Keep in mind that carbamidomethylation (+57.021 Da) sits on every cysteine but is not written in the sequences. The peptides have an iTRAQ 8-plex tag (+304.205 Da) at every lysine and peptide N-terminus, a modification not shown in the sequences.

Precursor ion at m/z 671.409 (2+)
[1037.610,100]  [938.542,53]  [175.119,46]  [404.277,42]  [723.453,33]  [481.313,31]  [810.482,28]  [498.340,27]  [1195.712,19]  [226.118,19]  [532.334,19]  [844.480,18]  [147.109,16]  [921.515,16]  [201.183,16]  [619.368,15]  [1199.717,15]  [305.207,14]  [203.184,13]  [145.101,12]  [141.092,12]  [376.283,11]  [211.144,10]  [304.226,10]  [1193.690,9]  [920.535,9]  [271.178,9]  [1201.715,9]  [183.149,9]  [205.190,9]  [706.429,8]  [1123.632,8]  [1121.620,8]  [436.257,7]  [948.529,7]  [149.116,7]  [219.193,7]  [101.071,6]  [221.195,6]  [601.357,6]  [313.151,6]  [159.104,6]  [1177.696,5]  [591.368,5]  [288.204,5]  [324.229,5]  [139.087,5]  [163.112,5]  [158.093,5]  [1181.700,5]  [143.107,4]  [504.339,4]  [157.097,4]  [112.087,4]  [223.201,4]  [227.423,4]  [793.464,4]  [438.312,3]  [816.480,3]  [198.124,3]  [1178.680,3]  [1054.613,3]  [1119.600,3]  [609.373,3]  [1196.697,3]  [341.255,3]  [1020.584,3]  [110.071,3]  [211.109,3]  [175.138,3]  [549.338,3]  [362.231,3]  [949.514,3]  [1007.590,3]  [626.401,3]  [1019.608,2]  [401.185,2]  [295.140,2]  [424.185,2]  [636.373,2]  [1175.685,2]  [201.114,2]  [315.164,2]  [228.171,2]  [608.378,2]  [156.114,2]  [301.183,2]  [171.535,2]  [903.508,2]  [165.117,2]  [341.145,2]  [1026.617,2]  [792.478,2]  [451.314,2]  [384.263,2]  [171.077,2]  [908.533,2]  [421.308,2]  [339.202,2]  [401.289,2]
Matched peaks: Imm-Q (101.071); Imm-R-NH3 (112.087); y1-NH3 (158.093); y1 (175.119); int PL-CO (183.149); int PQ-CO (198.124); int PL (211.144); int PQ (226.118); y2-NH3 (271.178); y2 (288.204); int QSP-H2O (295.140); int QSP (313.151); int PLL (324.229); int QPL (339.202); y6++ (362.231); a1 (376.283); y3-NH3 (384.263); y3 (401.289); b1 (404.277); int PQPL (436.257); y4-NH3 (481.313); y4 (498.340); a2 (504.339); b2 (532.334); int PQPLL (549.338); a3 (591.368); b3-H2O (601.357); y5-NH3 (609.373); b3 (619.368); y5 (626.401); y6-NH3 (706.429); y6 (723.453); y7-H2O (792.478); y7-NH3 (793.464); y7 (810.482); b5 (844.480); y8-H2O (920.535); y8-NH3 (921.515); y8 (938.542); b7-NH3 (1037.610); b7 (1054.613)
Best candidate: VQSPQPLLR
Confidence: 0.99
Also possible: none found
Modified residues: only the fixed ones | Formula: C53[13C]7H104N17[15N]O16 | Residues the ladder does not order: none

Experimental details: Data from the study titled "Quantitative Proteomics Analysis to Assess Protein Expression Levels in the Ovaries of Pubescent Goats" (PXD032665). The sample was obtained from Capra hircus. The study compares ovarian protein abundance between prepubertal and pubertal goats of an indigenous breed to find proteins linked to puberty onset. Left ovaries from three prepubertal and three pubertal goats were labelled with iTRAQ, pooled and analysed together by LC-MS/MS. Peptides were generated by digestion with trypsin. Spectrometer: Q Exactive HF.